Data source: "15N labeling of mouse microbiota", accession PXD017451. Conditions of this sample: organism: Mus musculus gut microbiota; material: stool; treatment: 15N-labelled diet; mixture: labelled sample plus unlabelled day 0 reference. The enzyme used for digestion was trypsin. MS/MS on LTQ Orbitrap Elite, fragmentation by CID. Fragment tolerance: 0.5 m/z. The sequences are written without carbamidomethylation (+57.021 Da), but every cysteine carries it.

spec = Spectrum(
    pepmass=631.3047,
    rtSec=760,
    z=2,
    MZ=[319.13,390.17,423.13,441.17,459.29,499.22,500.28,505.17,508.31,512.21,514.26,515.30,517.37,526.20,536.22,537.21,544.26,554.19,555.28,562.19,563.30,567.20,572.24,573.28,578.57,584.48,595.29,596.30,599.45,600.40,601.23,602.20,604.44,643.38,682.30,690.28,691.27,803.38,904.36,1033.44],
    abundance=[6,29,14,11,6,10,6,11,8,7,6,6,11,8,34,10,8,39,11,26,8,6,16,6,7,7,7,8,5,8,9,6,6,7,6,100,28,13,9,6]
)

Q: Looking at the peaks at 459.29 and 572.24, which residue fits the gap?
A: A residue mass of 113.08, that of leucine or isoleucine (L/I), matches the observed gap of 112.95.

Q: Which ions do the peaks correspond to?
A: 319.13: y3, 390.17: y4, 441.17: b4-H2O, 459.29: b4, 505.17: y5, 508.31: y11-H2O(2+), 517.37: y11(2+), 544.26: a5, 554.19: b5-H2O, 555.28: b5-H2O M+1, 562.19: y6, 563.30: y6 M+1, 572.24: b5, 573.28: b5 M+1, 601.23: y7-H2O, 643.38: b6, 682.30: b7-H2O, 690.28: y8, 691.27: y8 M+1, 803.38: y9, 904.36: y10, 1033.44: y11

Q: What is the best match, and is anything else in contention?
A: EVETLAGGDASGR
Confidence in the match: 99%